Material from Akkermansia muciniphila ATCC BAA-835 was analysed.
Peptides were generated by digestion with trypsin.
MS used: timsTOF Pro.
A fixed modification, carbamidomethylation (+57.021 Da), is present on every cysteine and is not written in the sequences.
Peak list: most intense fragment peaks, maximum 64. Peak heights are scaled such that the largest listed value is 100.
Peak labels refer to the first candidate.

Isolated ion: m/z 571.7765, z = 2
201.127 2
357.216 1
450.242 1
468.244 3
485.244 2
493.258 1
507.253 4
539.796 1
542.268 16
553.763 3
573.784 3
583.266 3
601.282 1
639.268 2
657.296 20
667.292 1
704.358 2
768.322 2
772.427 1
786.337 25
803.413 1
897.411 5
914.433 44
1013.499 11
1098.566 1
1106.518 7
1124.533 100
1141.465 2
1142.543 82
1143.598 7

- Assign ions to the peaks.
  y(3): 485.244
y(4): 542.268
y(5): 657.296
y(6): 786.337
y(7): 914.433
y(8): 1013.499
y(8)++: 507.253
b(3): 357.216
b(5): 601.282
y(6)-H2O: 768.322
y(7)-NH3: 897.411
b(4)-H2O: 468.244
b(5)-H2O: 583.266
p: 1142.543

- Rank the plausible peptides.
  EVKEDGYFR, secure

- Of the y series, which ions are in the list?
  y3, y4, y5, y6, y7 and y8.